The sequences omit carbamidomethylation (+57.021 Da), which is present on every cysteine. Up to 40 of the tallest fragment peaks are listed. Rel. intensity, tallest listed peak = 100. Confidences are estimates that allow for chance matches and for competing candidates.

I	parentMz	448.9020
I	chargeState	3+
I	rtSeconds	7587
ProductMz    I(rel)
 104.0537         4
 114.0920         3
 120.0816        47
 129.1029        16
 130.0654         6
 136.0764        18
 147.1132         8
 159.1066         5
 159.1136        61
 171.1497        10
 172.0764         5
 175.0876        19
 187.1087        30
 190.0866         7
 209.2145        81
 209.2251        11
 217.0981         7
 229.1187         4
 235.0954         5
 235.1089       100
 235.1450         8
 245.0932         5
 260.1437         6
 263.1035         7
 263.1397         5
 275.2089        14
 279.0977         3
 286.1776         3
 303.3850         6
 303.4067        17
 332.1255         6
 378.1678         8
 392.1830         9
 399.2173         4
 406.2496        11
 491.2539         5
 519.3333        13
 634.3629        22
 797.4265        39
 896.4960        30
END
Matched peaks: 147.1132 y_1; 275.2089 y_2; 406.2496 y_3; 519.3333 y_4; 634.3629 y_5; 797.4265 y_6; 399.2173 y_6 2+; 896.4960 y_7; 263.1035 b_2; 129.1029 y_1-H2O; 245.0932 b_2-H2O; 332.1255 b_3-H2O; 235.1089 a_2; 159.1136 int. SV-CO; 187.1087 int. SV; 229.1187 int. DL; 235.1450 int. VY-CO; 260.1437 int. MK; 263.1397 int. VY; 279.0977 int. YD; 286.1776 int. SVV; 378.1678 int. VYD; 392.1830 int. YDL; 491.2539 int. VYDL; 104.0537 immonium M; 120.0816 immonium F; 136.0764 immonium Y
Peptide: DFSVVYDLMKK
Assignment confidence: high
PTMs: none
Elemental formula: C62H97N13O18S
Calculated monoisotopic mass: 1343.6795 Da
Error: +3.5 ppm
Backbone bonds with an ion: 8 of 10
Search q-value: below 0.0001
Precursor neutral mass: 1343.684 Da

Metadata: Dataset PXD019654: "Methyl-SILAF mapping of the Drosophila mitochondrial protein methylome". Sample from Drosophila melanogaster. Digestion was done with trypsin. Method used for fragmentation: HCD.